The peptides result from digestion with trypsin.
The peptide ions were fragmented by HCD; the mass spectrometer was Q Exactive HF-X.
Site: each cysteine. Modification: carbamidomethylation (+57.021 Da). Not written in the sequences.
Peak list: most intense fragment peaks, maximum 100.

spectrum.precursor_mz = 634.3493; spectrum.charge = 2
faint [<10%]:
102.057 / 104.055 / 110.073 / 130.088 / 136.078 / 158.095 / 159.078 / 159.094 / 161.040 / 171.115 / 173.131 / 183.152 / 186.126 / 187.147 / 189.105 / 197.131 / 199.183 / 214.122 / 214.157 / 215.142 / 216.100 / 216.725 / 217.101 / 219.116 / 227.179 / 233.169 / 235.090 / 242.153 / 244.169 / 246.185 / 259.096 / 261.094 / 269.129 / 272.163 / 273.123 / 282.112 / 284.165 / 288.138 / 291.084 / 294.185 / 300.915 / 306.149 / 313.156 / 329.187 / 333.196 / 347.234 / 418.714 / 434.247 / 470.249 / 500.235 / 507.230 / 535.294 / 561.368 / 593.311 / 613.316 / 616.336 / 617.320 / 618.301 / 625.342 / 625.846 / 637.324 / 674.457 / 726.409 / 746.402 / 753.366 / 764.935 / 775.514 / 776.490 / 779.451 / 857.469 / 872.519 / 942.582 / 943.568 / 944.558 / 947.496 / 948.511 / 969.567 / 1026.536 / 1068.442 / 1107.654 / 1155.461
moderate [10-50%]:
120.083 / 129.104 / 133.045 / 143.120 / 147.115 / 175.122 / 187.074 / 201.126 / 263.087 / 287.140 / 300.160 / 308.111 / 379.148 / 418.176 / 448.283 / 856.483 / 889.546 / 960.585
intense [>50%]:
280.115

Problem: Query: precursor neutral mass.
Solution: A neutral mass of 1266.684 Da follows from (m/z − 1.00728) × 2.

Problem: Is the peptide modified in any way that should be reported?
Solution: Nope.

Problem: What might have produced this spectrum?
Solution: CFANTLLTTVK
Estimated probability: 99%

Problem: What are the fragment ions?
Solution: imm. F = 120.08; y1-H2O = 129.10; y1-NH3 = 130.09; a1 = 133.05; y1 = 147.12; int TV-CO = 173.13; int TL-CO = 187.15; int TL-H2O = 197.13; int LL-CO = 199.18; int TV = 201.13; int TL = 215.14; int NT = 216.10; int FA = 219.12; int LL = 227.18; y2 = 246.19; int ANT-H2O = 269.13; a2 = 280.12; int ANT = 287.14; b2 = 308.11; int NTL = 329.19; y3 = 347.23; b3 = 379.15; y4 = 448.28; y5 = 561.37; p-H2O^2 = 625.34; p-H2O^2 M+1 = 625.85; y6 = 674.46; y8-NH3 = 872.52; y8 = 889.55; y9-H2O = 942.58; y9 = 960.59; y10 = 1107.65

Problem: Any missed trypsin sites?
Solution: Missed cleavages: none.

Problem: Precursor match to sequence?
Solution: The mass error is +15.6 ppm, as the calculated m/z is 634.3394.

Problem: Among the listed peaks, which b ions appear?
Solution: b2 and b3.

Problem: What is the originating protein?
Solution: Glycoside hydrolase family 125 protein (MX635_13305, A0AAW8RCG2, Carnobacterium divergens), residues 34 to 44; it is shared, with other genes numbering 3.